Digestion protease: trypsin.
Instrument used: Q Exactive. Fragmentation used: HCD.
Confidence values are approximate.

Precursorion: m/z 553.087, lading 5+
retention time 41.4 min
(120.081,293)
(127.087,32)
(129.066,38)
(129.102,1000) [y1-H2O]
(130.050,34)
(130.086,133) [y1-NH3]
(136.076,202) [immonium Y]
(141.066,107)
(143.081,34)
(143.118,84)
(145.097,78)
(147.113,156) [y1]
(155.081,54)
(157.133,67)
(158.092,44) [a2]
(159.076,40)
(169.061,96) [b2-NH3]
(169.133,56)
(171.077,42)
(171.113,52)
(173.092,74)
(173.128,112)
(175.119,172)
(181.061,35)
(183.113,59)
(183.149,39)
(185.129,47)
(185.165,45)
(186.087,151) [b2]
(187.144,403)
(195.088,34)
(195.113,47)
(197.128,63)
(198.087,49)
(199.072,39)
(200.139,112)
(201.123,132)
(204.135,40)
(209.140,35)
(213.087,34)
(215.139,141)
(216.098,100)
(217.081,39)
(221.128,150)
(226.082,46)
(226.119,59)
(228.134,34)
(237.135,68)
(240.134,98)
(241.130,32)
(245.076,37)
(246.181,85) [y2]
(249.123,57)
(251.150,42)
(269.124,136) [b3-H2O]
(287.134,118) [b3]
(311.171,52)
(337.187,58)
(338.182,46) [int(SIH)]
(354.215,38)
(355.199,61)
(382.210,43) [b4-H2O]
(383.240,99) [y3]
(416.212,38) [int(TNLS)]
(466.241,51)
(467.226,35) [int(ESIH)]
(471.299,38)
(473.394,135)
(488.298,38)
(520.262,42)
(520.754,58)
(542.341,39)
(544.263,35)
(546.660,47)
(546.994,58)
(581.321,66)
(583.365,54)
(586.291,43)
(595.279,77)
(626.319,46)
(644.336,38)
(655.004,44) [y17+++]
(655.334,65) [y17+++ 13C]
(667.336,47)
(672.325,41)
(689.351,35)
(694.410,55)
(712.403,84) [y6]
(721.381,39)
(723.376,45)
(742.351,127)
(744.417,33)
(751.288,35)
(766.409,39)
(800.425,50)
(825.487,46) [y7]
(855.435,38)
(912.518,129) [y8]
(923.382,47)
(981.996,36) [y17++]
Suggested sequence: ANTIATNLSNYRDDTAKSLESIHVK (confidence 90%)
Monoisotopic mass: 2760.4042 Da
Matched intensity: 35%
Precursor neutral mass: 2760.399 Da
Residues whose order the peaks leave open: A1-N2, I4-L8, S9-K17, E20-I22